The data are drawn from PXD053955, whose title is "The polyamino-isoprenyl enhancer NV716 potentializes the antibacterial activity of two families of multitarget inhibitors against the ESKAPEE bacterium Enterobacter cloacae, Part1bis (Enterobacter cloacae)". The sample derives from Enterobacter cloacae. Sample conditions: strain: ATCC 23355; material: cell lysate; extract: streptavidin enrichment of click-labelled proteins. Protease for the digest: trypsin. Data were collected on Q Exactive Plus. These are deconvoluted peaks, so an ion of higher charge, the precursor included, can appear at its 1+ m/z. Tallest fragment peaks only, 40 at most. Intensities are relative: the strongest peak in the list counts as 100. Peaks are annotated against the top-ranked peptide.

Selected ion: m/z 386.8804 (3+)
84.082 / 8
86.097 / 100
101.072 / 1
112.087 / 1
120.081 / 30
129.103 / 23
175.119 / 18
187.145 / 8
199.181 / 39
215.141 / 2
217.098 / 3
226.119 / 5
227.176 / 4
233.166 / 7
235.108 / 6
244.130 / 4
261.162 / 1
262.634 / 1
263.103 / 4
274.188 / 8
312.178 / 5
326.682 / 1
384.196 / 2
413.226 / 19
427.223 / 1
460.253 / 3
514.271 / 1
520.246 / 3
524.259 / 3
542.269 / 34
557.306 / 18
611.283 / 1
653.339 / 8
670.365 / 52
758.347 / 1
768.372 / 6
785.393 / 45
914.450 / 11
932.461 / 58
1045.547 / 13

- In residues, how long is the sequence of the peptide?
  9 residues long.

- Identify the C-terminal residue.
  R (arginine).

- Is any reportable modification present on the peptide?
  No modifications to list.

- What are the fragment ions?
  K-NH3 immonium 84.082
L/I immonium 86.097
R-NH3 immonium 112.087
F immonium 120.081
y1+ 175.119
a2+ 199.181
b2+ 227.176
internal-IF-CO 233.166
internal-FD-CO 235.108
internal-DK 244.130
internal-IF 261.162
y4-H2O++ 262.634
internal-FD 263.103
y2+ 312.178
y5-H2O++ 326.682
y6-H2O++ 384.196
y3+ 413.226
y8-H2O++ 514.271
y4-H2O+ 524.259
y4+ 542.269
y5-NH3+ 653.339
y5+ 670.365
y6-NH3+ 768.372
y6+ 785.393
y7-H2O+ 914.450
y7+ 932.461
y8+ 1045.547

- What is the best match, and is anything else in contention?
  LIFDKETHR
ID confidence: almost certain, 99%

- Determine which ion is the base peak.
  Assignment for m/z 86.097: L/I immonium, i.e. the immonium ion of leucine or isoleucine.

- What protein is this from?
  Dihydrolipoyl dehydrogenase (lpdA, A0A7H8UKG2), residues 399 to 407; number of other genes with the same peptide: 2.

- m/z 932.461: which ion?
  m/z 932.461, ion y7+, the last 7 residues (FDKETHR), charge 1+.

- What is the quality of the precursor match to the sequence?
  Calculated m/z: 386.8804; error: +0.1 ppm.